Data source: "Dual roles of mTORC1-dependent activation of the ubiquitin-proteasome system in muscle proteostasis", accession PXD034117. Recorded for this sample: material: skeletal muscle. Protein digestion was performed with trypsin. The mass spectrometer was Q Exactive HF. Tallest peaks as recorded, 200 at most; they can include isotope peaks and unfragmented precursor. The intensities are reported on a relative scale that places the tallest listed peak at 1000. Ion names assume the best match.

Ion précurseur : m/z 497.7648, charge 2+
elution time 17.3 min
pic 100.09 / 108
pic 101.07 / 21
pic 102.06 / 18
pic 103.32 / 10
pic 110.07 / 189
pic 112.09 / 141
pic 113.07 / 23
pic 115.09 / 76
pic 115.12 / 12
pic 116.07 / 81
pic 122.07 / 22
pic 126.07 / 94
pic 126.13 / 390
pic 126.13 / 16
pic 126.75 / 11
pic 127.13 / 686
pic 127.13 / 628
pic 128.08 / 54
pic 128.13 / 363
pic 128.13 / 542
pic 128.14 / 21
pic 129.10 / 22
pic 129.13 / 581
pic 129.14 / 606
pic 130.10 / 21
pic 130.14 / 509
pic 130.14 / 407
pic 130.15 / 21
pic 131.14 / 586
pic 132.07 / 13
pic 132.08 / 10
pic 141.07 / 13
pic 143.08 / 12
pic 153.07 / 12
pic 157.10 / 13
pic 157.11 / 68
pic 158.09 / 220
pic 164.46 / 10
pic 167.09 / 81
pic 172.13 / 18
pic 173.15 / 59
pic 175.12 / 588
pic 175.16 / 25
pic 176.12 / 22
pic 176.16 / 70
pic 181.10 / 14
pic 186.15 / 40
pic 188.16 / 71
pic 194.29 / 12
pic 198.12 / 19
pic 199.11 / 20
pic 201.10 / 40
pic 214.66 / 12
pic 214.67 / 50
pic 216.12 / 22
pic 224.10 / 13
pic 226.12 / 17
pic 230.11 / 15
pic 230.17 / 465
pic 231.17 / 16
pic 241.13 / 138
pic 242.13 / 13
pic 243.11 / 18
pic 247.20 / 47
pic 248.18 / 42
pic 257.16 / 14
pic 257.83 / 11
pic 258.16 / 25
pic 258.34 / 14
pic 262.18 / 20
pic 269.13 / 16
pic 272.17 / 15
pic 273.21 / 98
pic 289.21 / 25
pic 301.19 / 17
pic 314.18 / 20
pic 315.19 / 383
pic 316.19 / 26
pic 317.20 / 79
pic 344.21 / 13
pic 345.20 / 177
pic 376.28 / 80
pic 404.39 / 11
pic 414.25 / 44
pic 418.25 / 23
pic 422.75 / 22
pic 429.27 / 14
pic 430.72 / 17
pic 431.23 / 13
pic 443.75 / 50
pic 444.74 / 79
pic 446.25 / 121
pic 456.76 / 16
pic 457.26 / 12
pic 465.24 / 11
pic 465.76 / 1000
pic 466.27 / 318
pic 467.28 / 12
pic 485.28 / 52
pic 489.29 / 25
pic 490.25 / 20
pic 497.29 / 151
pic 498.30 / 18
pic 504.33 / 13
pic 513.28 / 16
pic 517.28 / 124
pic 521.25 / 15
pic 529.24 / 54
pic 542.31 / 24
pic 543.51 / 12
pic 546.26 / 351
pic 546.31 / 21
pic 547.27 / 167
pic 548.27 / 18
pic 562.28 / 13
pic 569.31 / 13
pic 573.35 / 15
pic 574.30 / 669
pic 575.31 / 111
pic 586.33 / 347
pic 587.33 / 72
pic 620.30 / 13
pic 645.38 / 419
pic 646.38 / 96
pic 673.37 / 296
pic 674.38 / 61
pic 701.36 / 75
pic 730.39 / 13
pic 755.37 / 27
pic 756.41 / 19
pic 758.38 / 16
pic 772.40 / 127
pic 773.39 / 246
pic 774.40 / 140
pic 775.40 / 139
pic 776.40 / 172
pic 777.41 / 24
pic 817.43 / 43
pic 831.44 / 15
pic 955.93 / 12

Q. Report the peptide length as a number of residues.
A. 7 residues in total.

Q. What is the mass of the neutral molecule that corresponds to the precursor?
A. Computed: 993.515 Da. Method: (m/z − 1.00728) × 2.

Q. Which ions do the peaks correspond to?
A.
  175.12 y1
  345.20 b1
  446.25 b2
  517.28 b3
  574.30 b4
  673.37 b5
  157.11 y1-18
  158.09 y1-17
  258.16 y2-64
  414.25 y4-64
  485.28 y5-64
  586.33 y6-64
  756.41 b6-64
  317.20 a1
  418.25 a2
  489.29 a3
  546.31 a4
  645.38 a5
  465.76 p-64(2+)
  230.11 internal TAG
  112.09 imm. R-17
  230.17 whole tag
  126.13 reporter ion
  126.13 reporter ion
  127.13 reporter ion
  127.13 reporter ion
  128.13 reporter ion
  128.13 reporter ion
  128.14 reporter ion
  129.13 reporter ion
  129.14 reporter ion
  130.14 reporter ion
  130.14 reporter ion
  130.15 reporter ion
  131.14 reporter ion
  176.12 y1 13C
  231.17 whole tag 13C
  466.27 p-64(2+) 13C
  575.31 b4 13C
  587.33 y6-64 13C
  646.38 a5 13C
  674.38 b5 13C

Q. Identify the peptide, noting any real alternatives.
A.
#1 (+229.16)-DTAGVM(+15.99)R, 0.98

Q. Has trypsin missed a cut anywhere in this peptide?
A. No site was missed.

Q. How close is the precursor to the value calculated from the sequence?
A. Against the calculated m/z of 497.7631, the error is +3.4 ppm.

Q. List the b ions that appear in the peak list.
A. b1, b2, b3, b4 and b5.